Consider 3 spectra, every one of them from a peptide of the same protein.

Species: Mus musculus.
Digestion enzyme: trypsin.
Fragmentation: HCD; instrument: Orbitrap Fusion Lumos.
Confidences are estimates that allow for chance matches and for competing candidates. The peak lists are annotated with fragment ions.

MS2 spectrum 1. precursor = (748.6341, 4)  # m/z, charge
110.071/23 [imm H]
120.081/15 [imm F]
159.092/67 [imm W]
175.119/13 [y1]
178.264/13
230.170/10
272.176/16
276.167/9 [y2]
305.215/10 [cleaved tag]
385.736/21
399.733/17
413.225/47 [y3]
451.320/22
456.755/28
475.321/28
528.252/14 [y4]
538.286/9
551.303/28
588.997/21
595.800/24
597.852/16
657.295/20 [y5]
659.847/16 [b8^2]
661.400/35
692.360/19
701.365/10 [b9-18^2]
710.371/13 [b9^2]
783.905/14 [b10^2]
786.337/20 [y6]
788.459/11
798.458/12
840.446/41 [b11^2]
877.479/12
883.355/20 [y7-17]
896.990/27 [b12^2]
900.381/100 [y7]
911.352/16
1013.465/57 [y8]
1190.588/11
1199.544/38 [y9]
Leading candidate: GIWHNYDK[+304.2071]TFLIWINEEDHTR
Posterior probability: 99%

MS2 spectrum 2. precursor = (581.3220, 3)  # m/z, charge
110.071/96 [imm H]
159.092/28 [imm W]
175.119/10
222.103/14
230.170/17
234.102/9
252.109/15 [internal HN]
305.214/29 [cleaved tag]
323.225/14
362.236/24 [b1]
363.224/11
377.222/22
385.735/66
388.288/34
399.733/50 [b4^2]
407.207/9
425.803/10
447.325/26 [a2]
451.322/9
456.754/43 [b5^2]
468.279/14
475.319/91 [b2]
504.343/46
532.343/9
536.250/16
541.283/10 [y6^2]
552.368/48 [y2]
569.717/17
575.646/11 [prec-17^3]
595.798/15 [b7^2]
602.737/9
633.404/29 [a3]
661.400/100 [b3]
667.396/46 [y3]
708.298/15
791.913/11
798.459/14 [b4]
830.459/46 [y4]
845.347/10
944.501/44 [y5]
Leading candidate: [+304.2071]-GIWHNYDK[+304.2071]T
Posterior probability: 99%

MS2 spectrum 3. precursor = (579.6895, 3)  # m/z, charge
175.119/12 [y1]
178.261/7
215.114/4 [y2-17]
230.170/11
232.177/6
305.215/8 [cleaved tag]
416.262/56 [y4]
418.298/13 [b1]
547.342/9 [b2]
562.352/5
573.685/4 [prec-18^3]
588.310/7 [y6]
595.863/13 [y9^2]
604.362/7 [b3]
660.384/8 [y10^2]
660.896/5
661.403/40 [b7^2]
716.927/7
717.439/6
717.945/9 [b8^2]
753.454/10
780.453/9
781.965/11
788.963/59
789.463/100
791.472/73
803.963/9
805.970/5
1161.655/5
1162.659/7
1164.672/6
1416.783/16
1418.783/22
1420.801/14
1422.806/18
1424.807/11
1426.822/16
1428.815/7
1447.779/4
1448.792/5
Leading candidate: [+304.2071]-LEGLK[+304.2071]GDLAGR
Posterior probability: 99%

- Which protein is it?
  Creatine kinase S-type, mitochondrial (Ckmt2, Q6P8J7).

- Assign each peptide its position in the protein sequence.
  LEGLKGDLAGR (196-206), GIWHNYDKT (250-258), GIWHNYDKTFLIWINEEDHTR (250-270).

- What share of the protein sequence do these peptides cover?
  They cover 8% of the protein, 32 of its 419 residues.